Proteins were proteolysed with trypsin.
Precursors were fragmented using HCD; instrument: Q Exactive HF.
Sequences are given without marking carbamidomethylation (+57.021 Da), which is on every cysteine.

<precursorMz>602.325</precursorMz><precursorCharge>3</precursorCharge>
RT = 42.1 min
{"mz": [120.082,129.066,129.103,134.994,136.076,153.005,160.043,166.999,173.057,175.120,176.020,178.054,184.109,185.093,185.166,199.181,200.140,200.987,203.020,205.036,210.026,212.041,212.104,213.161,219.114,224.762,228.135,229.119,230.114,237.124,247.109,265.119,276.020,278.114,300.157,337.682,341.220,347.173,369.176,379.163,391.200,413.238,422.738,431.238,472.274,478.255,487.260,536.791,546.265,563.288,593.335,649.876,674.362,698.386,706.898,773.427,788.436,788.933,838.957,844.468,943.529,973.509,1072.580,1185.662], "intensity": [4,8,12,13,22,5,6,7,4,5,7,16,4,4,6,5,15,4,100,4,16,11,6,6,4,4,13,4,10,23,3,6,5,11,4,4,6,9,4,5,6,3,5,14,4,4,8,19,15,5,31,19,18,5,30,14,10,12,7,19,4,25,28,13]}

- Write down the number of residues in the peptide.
  Length: 16 residues.

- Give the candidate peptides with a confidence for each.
  GATYNVIVEALKDQQR
How sure: strong
Lower-ranked matches: GATYNIVVEALKDQQR [very weak]
The peaks leave doubt about the order of one residue pair.

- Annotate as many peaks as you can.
  y1 +R = 175.120 | y3 +QQ = 431.238 | y4 +D = 546.265 | y5 +K = 674.362 | y5^2 = 337.682 | y11^2 = 649.876 | y12^2 +N = 706.898 | y13^2 +Y = 788.436 | y14^2 +T = 838.957 | b2 +GA = 129.066 | b3 +T = 230.114 | y4-NH3^2 = 265.119 | y12-NH3^2 = 698.386 | b3-H2O = 212.104 | int VEA = 300.157 | int TYN = 379.163 | int IVEA = 413.238 | Imm-Y = 136.076 | y13^2 isotope = 788.933